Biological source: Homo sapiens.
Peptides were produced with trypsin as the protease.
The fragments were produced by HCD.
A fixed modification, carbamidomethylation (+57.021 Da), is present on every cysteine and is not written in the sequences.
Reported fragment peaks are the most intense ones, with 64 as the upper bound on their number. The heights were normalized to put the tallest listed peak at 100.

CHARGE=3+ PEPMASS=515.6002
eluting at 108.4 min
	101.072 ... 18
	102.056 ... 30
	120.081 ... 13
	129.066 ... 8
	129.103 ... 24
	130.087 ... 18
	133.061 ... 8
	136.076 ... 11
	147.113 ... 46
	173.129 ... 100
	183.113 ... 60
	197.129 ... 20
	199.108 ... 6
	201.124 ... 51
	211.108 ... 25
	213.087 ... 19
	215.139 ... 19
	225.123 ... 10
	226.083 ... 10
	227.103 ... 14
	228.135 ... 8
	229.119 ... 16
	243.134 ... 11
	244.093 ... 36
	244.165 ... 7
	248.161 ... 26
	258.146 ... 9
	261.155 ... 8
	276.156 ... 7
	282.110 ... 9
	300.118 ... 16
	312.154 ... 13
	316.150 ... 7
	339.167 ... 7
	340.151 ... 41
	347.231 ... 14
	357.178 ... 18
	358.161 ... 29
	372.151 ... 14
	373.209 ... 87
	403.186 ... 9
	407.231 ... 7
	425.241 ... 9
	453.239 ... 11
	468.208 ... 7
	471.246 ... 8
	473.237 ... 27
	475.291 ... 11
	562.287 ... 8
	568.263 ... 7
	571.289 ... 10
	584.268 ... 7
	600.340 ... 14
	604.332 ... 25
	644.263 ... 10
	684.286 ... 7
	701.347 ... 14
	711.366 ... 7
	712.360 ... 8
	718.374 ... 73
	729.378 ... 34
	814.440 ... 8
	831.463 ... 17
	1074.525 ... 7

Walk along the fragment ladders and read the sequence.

The precursor at m/z 515.6002 with charge 3+ has a neutral mass of 1543.779 Da.

The y ladder begins at 19.018 (water plus a proton) and is read from the C-terminus:
y1 147.113: +128.095 = K
y2 248.161: +101.048 = T
y3 347.231: +99.070 = V
y4 475.291: +128.060 = Q
y5 604.332: +129.041 = E
y6 718.374: +114.042 = N
y7 831.463: +113.089 = L/I
Delta (MH+ - last y): 713.32 = an open gap

b series, reading in from the N-terminus, initial value a proton (1.007):
b2 229.119: +228.112 = a gap that could be D + L/I, or E + V, or M + P
b3 358.161: +129.042 = E
b4 471.246: +113.085 = L/I

Given the precursor mass, the b ion at 471.246 and the y ion at 831.463 break bonds that are 243.08 apart: a gap that could be D + Q, or E + N, or G + W

So far the sequence reads [228.112 Da]EL[243.08 Da]LNEQVTK, with masses in place of the unread parts. Read L as L or I.

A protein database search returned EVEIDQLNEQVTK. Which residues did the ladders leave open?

EV accounts for the 228.112 gap (calc. 228.111).
DQ accounts for the 243.08 gap (calc. 243.086).
Peptide mass: 1543.773 Da (calculated).

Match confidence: almost certain, 99%
Matched peaks: 101.07 is immonium Q, 102.06 is a1, 129.10 is y1-H2O, 130.09 is y1-NH3, 147.11 is y1, 201.12 is a2, 211.11 is b2-H2O, 229.12 is b2, 248.16 is y2, 340.15 is b3-H2O, 347.23 is y3, 357.18 is internal IDQ, 358.16 is b3, 372.15 is internal NEQ, 407.23 is y7-H2O++, 453.24 is b4-H2O, 471.25 is b4, 475.29 is y4, 568.26 is b5-H2O, 604.33 is y5, 701.35 is y6-NH3, 718.37 is y6, 814.44 is y7-NH3, 831.46 is y7